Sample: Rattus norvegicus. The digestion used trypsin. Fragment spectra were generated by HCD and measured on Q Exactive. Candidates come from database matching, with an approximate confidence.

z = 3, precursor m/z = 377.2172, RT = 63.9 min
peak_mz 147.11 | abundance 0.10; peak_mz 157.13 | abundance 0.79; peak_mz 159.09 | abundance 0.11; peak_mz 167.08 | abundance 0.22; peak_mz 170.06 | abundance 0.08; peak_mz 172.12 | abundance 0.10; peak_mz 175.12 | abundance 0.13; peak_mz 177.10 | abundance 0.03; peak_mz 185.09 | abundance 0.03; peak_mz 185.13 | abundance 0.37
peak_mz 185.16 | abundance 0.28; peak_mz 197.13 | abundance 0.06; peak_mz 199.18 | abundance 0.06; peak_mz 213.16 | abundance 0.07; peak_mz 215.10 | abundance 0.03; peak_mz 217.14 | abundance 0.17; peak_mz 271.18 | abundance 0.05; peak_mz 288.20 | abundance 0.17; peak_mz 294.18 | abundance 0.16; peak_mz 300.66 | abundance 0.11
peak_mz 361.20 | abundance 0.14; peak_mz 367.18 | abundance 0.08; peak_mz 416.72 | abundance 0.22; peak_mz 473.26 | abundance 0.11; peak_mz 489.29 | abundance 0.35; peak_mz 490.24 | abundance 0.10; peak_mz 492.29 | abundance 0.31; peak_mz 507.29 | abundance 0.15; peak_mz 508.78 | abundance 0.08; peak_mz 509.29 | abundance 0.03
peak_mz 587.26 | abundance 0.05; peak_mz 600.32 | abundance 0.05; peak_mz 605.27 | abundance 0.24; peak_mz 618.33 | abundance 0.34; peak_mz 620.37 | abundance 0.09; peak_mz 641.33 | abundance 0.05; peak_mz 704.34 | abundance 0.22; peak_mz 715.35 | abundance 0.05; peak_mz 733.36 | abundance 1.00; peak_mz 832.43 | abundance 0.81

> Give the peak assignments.
m/z 147.11: y1
m/z 489.29: y3
m/z 618.33: y4
m/z 733.36: y5
m/z 367.18: y5(2+)
m/z 832.43: y6
m/z 416.72: y6(2+)
m/z 473.26: y7(2+)
m/z 508.78: y8(2+)
m/z 185.13: b2
m/z 600.32: y4-H2O
m/z 300.66: y4-H2O(2+)
m/z 715.35: y5-H2O
m/z 157.13: a2
m/z 185.16: int IV-CO
m/z 213.16: int IV
m/z 215.10: int VD
m/z 587.26: int DEWR
m/z 159.09: immonium W

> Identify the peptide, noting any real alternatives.
LAIVDEWRK - 0.99

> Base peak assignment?
Assignment for m/z 733.36: y5, i.e. the last 5 residues (DEWRK), charge 1+.